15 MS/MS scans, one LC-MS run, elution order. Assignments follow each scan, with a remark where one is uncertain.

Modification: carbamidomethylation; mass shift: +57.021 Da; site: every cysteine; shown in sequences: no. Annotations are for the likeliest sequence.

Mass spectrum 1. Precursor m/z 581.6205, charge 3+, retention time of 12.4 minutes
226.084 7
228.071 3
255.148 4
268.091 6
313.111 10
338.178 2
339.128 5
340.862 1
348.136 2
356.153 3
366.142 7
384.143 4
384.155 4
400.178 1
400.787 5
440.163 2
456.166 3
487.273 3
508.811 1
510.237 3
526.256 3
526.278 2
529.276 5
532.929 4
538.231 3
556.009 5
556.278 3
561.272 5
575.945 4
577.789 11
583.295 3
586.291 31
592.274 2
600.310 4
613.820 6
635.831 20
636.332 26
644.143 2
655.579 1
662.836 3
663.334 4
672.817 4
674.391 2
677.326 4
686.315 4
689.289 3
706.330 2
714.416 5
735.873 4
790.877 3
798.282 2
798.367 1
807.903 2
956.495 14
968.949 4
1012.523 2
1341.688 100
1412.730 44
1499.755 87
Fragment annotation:
  226.084 b2-H2O
  255.148 y2-NH3
  313.111 b3-H2O
  384.155 b4-H2O
  529.276 y9++
  575.945 precursor-NH3+++
  577.789 y10-NH3++
  586.291 y10++
  635.831 y11++
  636.332 y11++ isotope
  662.836 y12-NH3++
  663.334 y12-NH3++ isotope
  686.315 b7
  956.495 y8
  1341.688 y12
  1412.730 y13
  1499.755 y14
Leading candidate: ENSAAVNTPRTDNTPR
Probability correct: 90%
Could also be: -
Modified residues: none | Chemical formula: C69H115N25O28 | Mass error: +3.1 ppm | Explained intensity: 74% | Cleavages seen: 7 of 15 | Protein match: DUF3300 domain-containing protein (SAMN05444388_102334, A0A1M5J0N9) | Precursor neutral mass: 1741.840 Da | Order not shown by the fragments: E1-N2, P9-R16

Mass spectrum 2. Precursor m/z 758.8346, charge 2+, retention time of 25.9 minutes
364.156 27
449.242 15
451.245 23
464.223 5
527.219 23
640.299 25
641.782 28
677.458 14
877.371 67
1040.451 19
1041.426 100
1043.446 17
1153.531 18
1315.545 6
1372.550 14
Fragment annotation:
  364.156 b3
  640.299 b5
  641.782 y10++
  877.371 y7
  1040.451 y8
  1153.531 y9
Leading candidate: YAEIYYEHEDGK
Probability correct: 90%
Could also be: -
Modified residues: none | Chemical formula: C69H93N15O24 | Mass error: +1.9 ppm | Explained intensity: 46% | Cleavages seen: 4 of 11 | Protein match: Membrane protein insertase YidC (yidC, A5FHA5) | Precursor neutral mass: 1515.655 Da | Order not shown by the fragments: Y1-A2, Y6-K12

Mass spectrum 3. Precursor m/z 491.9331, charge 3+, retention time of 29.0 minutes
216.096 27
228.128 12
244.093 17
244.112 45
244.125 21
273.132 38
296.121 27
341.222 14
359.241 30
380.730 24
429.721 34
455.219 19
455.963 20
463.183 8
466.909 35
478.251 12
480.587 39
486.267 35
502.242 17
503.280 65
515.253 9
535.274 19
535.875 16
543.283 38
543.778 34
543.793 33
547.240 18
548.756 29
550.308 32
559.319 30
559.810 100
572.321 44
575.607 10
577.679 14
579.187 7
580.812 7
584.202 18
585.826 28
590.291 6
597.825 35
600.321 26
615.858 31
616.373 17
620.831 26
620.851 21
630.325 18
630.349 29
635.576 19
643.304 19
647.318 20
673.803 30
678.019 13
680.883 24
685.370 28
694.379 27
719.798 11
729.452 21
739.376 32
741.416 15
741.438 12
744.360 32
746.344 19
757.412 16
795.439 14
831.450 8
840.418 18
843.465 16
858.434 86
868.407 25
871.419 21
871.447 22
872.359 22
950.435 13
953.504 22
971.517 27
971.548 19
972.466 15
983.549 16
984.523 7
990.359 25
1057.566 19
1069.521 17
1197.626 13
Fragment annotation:
  341.222 int. LIN
  429.721 b7++
  486.267 b8++
  503.280 y4
  543.283 b9++
  572.321 y9++
  616.373 y5
  620.831 y10-H2O++
  685.370 y11-NH3++
  729.452 y6
  840.418 b7-H2O
  858.434 b7
  953.504 b8-H2O
  971.517 b8
Leading candidate: SKDREELINLEK
Probability correct: 90%
Could also be: -
Modified residues: none | Chemical formula: C62H108N18O23 | Mass error: -4.1 ppm | Explained intensity: 24% | Cleavages seen: 5 of 11 | Precursor neutral mass: 1472.777 Da | Order not shown by the fragments: S1-D3, R4-E6, L10-K12

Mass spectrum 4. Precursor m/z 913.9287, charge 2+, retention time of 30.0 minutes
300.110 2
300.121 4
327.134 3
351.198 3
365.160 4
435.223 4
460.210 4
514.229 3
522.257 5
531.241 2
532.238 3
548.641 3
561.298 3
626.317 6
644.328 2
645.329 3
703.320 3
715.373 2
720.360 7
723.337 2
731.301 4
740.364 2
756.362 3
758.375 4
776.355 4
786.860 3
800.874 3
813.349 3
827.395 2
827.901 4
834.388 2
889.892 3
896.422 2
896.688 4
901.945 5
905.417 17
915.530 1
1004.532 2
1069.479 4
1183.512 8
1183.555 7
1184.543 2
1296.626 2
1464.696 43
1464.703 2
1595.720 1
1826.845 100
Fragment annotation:
  460.210 b5
  531.241 b6
  626.317 b7-H2O
  644.328 b7
  703.320 y7-NH3
  720.360 y7
  740.364 b8-H2O
  758.375 b8
  776.355 y15++
  905.417 precursor-NH3++
  1069.479 y10
  1183.512 y11
  1296.626 y12
  1464.696 y14
  1826.845 precursor
Leading candidate: SSTSPALNYGEAQSAESK
Probability correct: 90%
Could also be: -
Modified residues: none | Chemical formula: C75H119N21O32 | Mass error: +5.4 ppm | Explained intensity: 68% | Cleavages seen: 7 of 17 | Protein match: Four helix bundle protein (BKM63_04755, A0A1J7BY24) | Precursor neutral mass: 1825.843 Da | Order not shown by the fragments: S1-T3, Y9-E11, A12-K18

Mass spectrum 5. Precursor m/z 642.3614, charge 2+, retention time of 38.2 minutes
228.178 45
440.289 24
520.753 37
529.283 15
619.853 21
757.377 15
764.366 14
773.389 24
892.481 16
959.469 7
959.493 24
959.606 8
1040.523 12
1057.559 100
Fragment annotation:
  440.289 b4
  520.753 y9-NH3++
  529.283 y9++
  773.389 y6
  1040.523 y9-NH3
  1057.559 y9
Leading candidate: ILVNANHEVFK
Probability correct: 90%
Could also be: -
Modified residues: none | Chemical formula: C59H94N16O16 | Mass error: +3.8 ppm | Explained intensity: 58% | Cleavages seen: 3 of 10 | Precursor neutral mass: 1282.708 Da | Order not shown by the fragments: V3-N4, N6-K11

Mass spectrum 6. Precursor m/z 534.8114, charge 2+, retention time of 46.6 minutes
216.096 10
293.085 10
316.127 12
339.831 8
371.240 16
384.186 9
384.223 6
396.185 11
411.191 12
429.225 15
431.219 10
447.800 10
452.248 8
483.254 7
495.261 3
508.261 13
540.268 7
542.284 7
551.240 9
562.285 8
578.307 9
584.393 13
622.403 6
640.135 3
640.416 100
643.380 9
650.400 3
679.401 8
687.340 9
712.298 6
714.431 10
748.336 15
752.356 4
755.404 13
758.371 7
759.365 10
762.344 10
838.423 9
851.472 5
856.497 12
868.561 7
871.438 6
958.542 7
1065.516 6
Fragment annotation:
  316.127 b3
  371.240 y3
  384.223 int. NIGV
  411.191 b4-H2O
  640.416 y6
Leading candidate: SNNIGVIVPR
Probability correct: 90%
Could also be: -
Modified residues: none | Chemical formula: C46H81N15O14 | Mass error: -0.5 ppm | Explained intensity: 31% | Cleavages seen: 3 of 9 | Precursor neutral mass: 1067.608 Da | Order not shown by the fragments: S1-N3, G5-I7, V8-R10

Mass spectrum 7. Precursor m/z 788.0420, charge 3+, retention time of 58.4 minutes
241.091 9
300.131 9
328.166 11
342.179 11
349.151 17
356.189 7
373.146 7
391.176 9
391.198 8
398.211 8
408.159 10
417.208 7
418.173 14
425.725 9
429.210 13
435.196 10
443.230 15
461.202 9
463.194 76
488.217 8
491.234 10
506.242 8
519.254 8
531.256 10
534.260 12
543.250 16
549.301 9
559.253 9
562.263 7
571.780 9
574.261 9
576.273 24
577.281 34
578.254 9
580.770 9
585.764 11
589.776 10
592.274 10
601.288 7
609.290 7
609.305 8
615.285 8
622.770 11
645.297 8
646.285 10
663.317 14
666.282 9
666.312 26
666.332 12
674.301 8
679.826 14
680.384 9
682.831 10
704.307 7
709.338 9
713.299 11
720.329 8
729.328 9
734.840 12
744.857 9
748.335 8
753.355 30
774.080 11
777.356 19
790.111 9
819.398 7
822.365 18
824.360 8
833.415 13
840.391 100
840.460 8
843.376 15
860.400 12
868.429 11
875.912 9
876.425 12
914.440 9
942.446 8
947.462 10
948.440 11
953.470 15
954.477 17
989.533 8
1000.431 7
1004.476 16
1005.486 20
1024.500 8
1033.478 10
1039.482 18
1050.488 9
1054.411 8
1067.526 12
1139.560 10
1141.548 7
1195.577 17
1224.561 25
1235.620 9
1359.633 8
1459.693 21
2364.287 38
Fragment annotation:
  300.131 b3
  342.179 int. GGVQ
  349.151 int. ANY
  373.146 int. GSNN
  391.198 y3-NH3
  463.194 b4
  534.260 y10++
  559.253 b5-NH3
  576.273 b5
  589.776 y12-NH3++
  592.274 y5-NH3
  609.305 y5
  645.297 b6-H2O
  646.285 b6-NH3
  663.317 b6
  666.312 y6
  679.826 y13++
  720.329 b7
  734.840 y14-H2O++
  753.355 y7
  777.356 b8
  822.365 y8-H2O
  840.391 y8
  876.425 b9
  953.470 y9
  954.477 y9 isotope
  1004.476 b10
  1005.486 b10 isotope
  1050.488 y10-NH3
  1067.526 y10
  1195.577 y12
  1224.561 b12
Leading candidate: NANYISGGVQYGANLSSGSNNFK
Probability correct: 99%
Could also be: -
Modified residues: none | Chemical formula: C101H152N30O36 | Mass error: +2.4 ppm | Explained intensity: 46% | Cleavages seen: 16 of 22 | Protein match: Iron complex outermembrane recepter protein (SAMN05444388_101451, A0A1M5GK54) | Precursor neutral mass: 2361.104 Da | Order not shown by the fragments: N1-N3, S19-K23

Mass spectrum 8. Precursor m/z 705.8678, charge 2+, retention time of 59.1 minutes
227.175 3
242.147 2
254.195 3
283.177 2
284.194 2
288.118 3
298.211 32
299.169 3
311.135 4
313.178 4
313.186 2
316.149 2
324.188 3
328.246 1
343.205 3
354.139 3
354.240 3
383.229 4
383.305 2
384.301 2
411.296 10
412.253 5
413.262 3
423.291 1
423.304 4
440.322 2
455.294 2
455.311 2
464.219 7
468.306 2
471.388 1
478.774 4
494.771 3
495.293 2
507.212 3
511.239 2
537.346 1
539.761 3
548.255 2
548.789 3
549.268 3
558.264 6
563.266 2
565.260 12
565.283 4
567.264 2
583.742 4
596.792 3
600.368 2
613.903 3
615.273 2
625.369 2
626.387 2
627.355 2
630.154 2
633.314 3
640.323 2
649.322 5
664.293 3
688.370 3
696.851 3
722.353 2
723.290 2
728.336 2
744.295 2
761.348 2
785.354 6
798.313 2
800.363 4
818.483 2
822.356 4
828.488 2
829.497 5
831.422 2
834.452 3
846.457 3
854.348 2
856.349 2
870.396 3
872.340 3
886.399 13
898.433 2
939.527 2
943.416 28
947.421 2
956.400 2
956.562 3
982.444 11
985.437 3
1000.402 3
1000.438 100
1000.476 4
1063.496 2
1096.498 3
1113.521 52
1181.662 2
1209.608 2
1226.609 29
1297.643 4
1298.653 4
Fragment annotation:
  227.175 int. LI
  284.194 int. LIG
  288.118 int. TGE
  298.211 b3
  411.296 b4
  464.219 y4
  548.255 y11-H2O++
  565.260 y5
  626.387 b7
  640.323 y13-H2O++
  649.322 y13++
  696.851 precursor-H2O++
  728.336 y6
  785.354 y7
  846.457 b9
  886.399 y8
  943.416 y9
  982.444 y10-H2O
  1000.438 y10
  1096.498 y11-NH3
  1113.521 y11
  1226.609 y12
  1297.643 y13
  1298.653 y13 isotope
Leading candidate: IALIGGTGYTGEMK
Probability correct: 99%
Could also be: -
Modified residues: none | Chemical formula: C62H103N15O20S | Mass error: -1.0 ppm | Explained intensity: 63% | Cleavages seen: 10 of 13 | Protein match: Phosphoenolpyruvate carboxykinase (ATP) (pckA, A5FK68) | Precursor neutral mass: 1409.721 Da | Order not shown by the fragments: G11-K14

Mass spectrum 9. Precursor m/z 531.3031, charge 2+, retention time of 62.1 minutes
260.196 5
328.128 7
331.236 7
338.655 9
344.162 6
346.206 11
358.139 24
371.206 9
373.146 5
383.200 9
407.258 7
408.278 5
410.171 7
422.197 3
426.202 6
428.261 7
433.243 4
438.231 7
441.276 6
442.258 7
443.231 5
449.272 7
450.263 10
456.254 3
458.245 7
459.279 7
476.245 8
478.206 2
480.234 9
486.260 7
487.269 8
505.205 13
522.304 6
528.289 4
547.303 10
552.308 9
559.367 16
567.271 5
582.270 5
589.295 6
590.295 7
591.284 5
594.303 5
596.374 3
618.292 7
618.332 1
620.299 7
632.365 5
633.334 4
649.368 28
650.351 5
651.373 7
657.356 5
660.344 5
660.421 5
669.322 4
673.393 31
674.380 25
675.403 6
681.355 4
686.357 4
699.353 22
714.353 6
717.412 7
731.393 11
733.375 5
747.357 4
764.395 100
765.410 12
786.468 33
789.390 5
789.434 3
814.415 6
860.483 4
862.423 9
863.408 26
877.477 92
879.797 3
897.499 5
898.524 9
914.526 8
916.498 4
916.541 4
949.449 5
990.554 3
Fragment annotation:
  260.196 y2
  407.258 y3
  487.269 y8-NH3++
  505.205 int. DQNF
  522.304 precursor-H2O++
  649.368 y5
  747.357 y6-NH3
  764.395 y6
  877.477 y7
  897.499 b8-H2O
  990.554 y8
Leading candidate: ALLDQNFIK
Probability correct: 99%
Could also be: -
Modified residues: none | Chemical formula: C49H80N12O14 | Mass error: -0.0 ppm | Explained intensity: 32% | Cleavages seen: 6 of 8 | Protein match: Elongation factor Ts (tsf, A5FJI4) | Precursor neutral mass: 1060.592 Da | Order not shown by the fragments: Q5-N6, I8-K9

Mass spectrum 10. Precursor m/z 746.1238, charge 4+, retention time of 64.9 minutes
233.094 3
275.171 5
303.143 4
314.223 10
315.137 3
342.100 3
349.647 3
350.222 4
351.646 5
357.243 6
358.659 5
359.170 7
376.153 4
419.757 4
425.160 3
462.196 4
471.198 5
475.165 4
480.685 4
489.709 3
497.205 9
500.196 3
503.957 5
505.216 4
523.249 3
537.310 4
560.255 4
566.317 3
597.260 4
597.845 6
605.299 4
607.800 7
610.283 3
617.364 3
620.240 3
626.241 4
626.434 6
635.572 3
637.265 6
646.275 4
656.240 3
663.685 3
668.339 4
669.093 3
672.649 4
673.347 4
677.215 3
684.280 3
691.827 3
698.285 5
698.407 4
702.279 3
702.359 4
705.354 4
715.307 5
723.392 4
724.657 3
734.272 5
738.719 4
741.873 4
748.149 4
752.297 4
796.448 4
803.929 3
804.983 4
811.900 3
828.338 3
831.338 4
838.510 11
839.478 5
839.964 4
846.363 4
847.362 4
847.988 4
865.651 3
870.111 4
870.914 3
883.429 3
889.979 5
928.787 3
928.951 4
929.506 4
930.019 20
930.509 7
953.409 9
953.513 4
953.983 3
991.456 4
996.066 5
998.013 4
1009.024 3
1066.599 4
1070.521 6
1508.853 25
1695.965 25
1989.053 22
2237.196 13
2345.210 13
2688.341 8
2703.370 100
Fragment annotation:
  357.243 y3
  359.170 int. PFN
  376.153 b3
  419.757 y7++
  505.216 b4-H2O
  597.845 y10++
  620.240 b5-NH3
  626.434 y5
  637.265 b5
  663.685 y17+++
  705.354 y24++++
  734.272 b6-NH3
  741.873 precursor-NH3++++
  838.510 y7
  839.478 y15-NH3++
  847.988 y15++
  929.506 y16++
  1066.599 y9
  1508.853 y13
  1989.053 y17
  2345.210 y20
  2703.370 y23
Leading candidate: YDPFNNNQMYSVNSIKNNPDLRPIK
Probability correct: 99%
Could also be: -
Modified residues: none | Chemical formula: C131H201N37O41S | Mass error: +5.3 ppm | Explained intensity: 40% | Cleavages seen: 13 of 24 | Protein match: SusC-like TonB-dependent receptor (Fjoh_0403, A5FMY7) | Precursor neutral mass: 2980.466 Da | Order not shown by the fragments: F4-N5, N6-Q8, S11-V12, N13-I15, P19-D20, L21-R22, P23-K25

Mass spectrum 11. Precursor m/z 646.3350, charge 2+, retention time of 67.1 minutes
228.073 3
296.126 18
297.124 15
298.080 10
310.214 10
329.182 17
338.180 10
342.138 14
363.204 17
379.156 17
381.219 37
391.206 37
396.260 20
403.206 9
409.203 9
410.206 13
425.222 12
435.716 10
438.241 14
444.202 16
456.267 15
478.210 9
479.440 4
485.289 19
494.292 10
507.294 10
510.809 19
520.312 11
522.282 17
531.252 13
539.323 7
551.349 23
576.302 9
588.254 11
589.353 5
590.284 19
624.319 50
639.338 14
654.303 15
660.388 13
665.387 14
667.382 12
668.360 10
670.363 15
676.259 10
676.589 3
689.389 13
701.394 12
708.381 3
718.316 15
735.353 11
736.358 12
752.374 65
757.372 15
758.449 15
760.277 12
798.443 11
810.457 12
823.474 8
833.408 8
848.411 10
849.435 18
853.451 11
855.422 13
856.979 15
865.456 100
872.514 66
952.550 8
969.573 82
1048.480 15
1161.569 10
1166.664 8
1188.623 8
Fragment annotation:
  296.126 b3-H2O
  409.203 b4-H2O
  438.241 y3
  478.210 int. WQY
  522.282 b5-H2O
  539.323 int. PSLLQ
  624.319 y4
  668.360 b6
  735.353 y5-NH3
  752.374 y5
  865.456 y6
Leading candidate: EPSLLQWQYK
Probability correct: 90%
Could also be: -
Modified residues: none | Chemical formula: C61H90N14O17 | Mass error: -4.2 ppm | Explained intensity: 25% | Cleavages seen: 4 of 9 | Protein match: Outer membrane lipoprotein carrier protein (SAMN05444388_101862, A0A1M5HHD4) | Precursor neutral mass: 1290.655 Da | Order not shown by the fragments: E1-L4, Q8-K10

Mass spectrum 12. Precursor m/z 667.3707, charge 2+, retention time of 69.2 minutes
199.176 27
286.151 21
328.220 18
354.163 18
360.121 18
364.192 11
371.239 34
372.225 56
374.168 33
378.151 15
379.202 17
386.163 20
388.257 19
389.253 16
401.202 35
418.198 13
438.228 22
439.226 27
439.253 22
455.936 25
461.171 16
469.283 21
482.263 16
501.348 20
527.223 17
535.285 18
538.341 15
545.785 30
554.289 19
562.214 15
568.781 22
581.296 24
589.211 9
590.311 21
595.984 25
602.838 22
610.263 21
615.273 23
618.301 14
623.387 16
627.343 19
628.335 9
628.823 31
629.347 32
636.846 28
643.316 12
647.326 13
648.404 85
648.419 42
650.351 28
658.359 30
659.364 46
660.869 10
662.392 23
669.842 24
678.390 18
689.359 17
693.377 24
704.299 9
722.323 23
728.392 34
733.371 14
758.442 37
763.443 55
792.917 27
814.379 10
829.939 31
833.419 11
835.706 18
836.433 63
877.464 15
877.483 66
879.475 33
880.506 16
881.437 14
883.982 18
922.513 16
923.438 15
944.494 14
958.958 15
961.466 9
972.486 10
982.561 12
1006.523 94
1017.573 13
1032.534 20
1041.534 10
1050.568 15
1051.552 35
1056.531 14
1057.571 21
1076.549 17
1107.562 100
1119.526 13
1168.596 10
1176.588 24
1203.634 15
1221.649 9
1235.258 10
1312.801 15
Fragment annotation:
  328.220 b3
  388.257 y3
  439.253 b4-H2O
  501.348 y4
  545.785 y9-NH3++
  554.289 y9++
  648.404 y5
  658.359 precursor-H2O++
  763.443 y6
  833.419 b7
  877.483 y7
  1006.523 y8
  1056.531 b9-H2O
  1107.562 y9
  1203.634 y10-NH3
Leading candidate: ILTENDFIQLK
Probability correct: 99%
Could also be: -
Modified residues: none | Chemical formula: C61H100N14O19 | Mass error: -1.6 ppm | Explained intensity: 25% | Cleavages seen: 7 of 10 | Protein match: Methionine aminotransferase (SAMN05444388_102647, A0A1M5JR32) | Precursor neutral mass: 1332.727 Da | Order not shown by the fragments: Q9-K11

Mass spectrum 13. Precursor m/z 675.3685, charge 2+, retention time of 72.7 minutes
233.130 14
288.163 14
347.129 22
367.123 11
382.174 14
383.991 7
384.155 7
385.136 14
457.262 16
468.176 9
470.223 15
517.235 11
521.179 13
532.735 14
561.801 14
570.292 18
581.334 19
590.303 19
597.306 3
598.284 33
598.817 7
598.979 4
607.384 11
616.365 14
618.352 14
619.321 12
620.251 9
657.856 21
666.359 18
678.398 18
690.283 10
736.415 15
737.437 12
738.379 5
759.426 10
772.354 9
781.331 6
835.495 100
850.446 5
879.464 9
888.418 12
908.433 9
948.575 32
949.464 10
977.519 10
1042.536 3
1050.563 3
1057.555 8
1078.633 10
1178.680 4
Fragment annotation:
  384.155 b4-H2O
  385.136 b4-NH3
  581.334 y10-NH3++
  607.384 y5
  666.359 precursor-H2O++
  736.415 y6
  835.495 y7
  888.418 b8-H2O
  948.575 y8
  1178.680 y10
Leading candidate: GNTELVEYLIAK
Probability correct: 90%
Could also be: -
Modified residues: none | Chemical formula: C61H100N14O20 | Mass error: -1.0 ppm | Explained intensity: 33% | Cleavages seen: 5 of 11 | Protein match: Ankyrin (Fjoh_4067, A5FCJ6) | Precursor neutral mass: 1348.722 Da | Order not shown by the fragments: G1-N2, T3-E4, Y8-K12

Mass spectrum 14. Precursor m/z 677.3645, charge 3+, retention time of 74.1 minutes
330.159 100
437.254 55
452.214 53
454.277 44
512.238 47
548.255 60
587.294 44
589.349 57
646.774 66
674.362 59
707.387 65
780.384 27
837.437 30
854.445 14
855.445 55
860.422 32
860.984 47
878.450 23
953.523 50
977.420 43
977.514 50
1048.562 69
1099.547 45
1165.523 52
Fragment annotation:
  437.254 y3
  707.387 y6
  837.437 y7-NH3
  854.445 y7
  953.523 y8
  1099.547 y9-NH3
Leading candidate: VTLGTVNTQYVFNGVVYR
Probability correct: 60%
Could also be: something unlisted (confidence 40%)
Precursor neutral mass: 2029.072 Da

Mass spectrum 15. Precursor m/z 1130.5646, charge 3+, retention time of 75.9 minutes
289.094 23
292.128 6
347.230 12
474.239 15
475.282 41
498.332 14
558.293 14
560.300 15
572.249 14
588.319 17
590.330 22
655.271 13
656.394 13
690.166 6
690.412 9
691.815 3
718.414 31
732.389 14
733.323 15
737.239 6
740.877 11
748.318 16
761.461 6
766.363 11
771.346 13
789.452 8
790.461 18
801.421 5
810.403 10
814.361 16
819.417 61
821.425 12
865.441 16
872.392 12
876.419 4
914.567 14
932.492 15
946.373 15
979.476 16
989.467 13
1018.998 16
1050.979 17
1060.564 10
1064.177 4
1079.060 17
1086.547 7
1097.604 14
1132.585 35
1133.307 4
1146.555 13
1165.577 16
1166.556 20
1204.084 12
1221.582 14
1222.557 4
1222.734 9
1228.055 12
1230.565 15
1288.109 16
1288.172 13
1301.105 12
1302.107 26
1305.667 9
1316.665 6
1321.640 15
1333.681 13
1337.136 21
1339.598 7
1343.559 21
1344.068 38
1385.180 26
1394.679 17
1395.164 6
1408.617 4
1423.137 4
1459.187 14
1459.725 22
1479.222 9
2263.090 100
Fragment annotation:
  347.230 y3
  474.239 b4-H2O
  475.282 y4
  718.414 b6
  732.389 y6
  740.877 y12++
  761.461 a7
  789.452 b7
  819.417 y7
  821.425 b15-H2O++
  1060.564 y9
  1301.105 y22++
  1316.665 y11-NH3
  1333.681 y11
  1385.180 b24-NH3++
Leading candidate: TVYQLIAGNDVNKDQSYFLCQLSQEQLSK
Probability correct: 90%
Could also be: -
Modified residues: only the fixed ones | Chemical formula: C148H233N39O50S | Mass error: +3.3 ppm | Explained intensity: 23% | Cleavages seen: 9 of 28 | Protein match: tRNA-specific 2-thiouridylase MnmA (mnmA, A5FHA9) | Precursor neutral mass: 3388.672 Da | Order not shown by the fragments: T1-I6, G8-Y17, L19-C20, Q21-L22, Q24-E25, L27-K29

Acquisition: The analysed material came from Flavobacterium johnsoniae. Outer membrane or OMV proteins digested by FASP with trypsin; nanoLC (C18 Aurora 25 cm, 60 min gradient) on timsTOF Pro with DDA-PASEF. Sample details: medium: CYE medium. Proteins were subjected to digestion with trypsin. Mass spectrometer used: timsTOF Pro.